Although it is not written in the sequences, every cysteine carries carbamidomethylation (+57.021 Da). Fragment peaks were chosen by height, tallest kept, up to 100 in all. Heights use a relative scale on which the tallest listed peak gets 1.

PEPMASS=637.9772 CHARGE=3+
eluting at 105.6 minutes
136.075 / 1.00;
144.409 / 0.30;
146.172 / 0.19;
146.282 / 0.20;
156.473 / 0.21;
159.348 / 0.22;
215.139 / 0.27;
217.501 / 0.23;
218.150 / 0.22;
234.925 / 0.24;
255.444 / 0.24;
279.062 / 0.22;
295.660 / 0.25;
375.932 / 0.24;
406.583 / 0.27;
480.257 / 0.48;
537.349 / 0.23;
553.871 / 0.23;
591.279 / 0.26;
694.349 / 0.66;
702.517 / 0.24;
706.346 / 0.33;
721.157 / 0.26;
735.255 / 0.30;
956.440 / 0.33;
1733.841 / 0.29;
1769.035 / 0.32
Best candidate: HTIQVDYVSYMDEIAK
How sure: very likely
Modifications: none | Chemical formula: C85H130N20O28S | Calculated mass: 1910.9084 Da | Matched intensity: 37% | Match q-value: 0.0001 | Taxon: Sparus aurata | Stretches of unproven order: H1-Q4, V5-D6, Y7-V8, S9-Y10, M11-I14, A15-K16
What each peak is: 136.08 Y immonium; 218.15 y(2); 480.26 b(4); 694.35 b(6); 706.35 y(6); 956.44 y(8)

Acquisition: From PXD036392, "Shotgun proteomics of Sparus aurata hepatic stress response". Origin (species): Sparus aurata. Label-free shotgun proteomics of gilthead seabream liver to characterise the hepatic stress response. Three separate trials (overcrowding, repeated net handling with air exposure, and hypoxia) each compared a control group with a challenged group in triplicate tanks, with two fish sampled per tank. The sample: material: liver; trial: overcrowding; time: 54 days. Protein cleavage by trypsin. Note that the instrument was Q Exactive.